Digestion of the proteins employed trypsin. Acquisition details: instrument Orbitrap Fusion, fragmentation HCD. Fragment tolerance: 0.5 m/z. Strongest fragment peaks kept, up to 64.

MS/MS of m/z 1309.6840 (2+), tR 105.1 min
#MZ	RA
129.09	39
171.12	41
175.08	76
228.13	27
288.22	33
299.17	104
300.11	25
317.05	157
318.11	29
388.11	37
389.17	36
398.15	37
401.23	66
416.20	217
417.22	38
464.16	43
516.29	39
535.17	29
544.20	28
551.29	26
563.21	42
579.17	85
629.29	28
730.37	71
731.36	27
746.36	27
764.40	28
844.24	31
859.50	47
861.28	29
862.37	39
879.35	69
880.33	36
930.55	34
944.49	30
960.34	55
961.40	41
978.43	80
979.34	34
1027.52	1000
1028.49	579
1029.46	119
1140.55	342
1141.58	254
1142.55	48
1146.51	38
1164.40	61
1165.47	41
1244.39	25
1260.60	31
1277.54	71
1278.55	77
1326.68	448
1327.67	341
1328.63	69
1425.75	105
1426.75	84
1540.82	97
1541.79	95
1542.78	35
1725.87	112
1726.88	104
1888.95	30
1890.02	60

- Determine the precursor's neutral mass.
  2617.353 Da, which is the difference m/z − 1.00728 multiplied by 2.

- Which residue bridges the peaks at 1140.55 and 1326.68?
  A gap of 186.13 fits tryptophan (W), residue mass 186.08.

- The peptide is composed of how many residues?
  Residues: 23.

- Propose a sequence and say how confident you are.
  GEKSTQVYGQDVWLPAETLDLIR - fairly confident

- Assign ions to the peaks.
  175.08 is y_1, 288.22 is y_2, 401.23 is y_3, 516.29 is y_4, 629.29 is y_5, 859.50 is y_7, 930.55 is y_8, 1027.52 is y_9, 1028.49 is y_9 M+1, 1140.55 is y_10, 1141.58 is y_10 M+1, 1326.68 is y_11, 1327.67 is y_11 M+1, 1425.75 is y_12, 1426.75 is y_12 M+1, 1540.82 is y_13, 1541.79 is y_13 M+1, 1725.87 is y_15, 1726.88 is y_15 M+1

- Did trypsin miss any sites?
  Number missed: 1, directly after K3.

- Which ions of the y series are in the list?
  y1, y2, y3, y4, y5, y7, y8, y9, y10, y11, y12, y13 and y15.

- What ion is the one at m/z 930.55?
  Peak m/z 930.55 -> y_8: the last 8 residues (AETLDLIR), charge 1+.